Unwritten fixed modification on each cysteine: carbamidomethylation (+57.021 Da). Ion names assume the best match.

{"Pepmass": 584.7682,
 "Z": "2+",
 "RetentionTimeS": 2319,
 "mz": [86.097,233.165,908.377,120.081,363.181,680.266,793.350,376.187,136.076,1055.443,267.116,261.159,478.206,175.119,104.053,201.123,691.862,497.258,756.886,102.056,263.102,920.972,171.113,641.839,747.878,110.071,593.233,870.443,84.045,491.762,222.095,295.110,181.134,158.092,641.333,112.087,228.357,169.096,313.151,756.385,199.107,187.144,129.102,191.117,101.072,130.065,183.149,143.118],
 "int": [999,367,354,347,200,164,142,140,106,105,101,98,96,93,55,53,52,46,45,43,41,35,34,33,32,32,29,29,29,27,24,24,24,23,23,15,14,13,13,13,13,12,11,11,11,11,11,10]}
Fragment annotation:
m/z 86.097: immonium L/I
m/z 104.053: immonium M
m/z 112.087: immonium R-NH3
m/z 120.081: immonium F
m/z 158.092: y1-NH3
m/z 175.119: y1
m/z 201.123: int. IS
m/z 233.165: a2
m/z 261.159: b2
m/z 263.102: int. FD
m/z 363.181: y3
m/z 376.187: b3
m/z 478.206: y4
m/z 593.233: y5
m/z 680.266: y6
m/z 793.350: y7
m/z 908.377: y8
m/z 1055.443: y9
Sequence: IFDISDDGMR, high, 99%
Molecular formula: C49H77N13O18S; Monoisotopic mass: 1167.5230 Da; Bond coverage: 8 of 9; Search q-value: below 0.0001; Source protein: Acylamino-acid-releasing enzyme (CCNA_03839, A0A0H3CEH6); Location: 359-368; Organism: Caulobacter vibrioides; Neutral mass: 1167.522 Da

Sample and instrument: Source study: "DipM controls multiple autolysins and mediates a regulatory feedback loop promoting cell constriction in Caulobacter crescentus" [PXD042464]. The sample was obtained from Caulobacter vibrioides. The sample: strain: NA1000 derivative; material: cells; extract: anti-FLAG co-immunoprecipitation after formaldehyde crosslinking. The protease here was trypsin. How were the spectra acquired? On Q Exactive Plus, using HCD.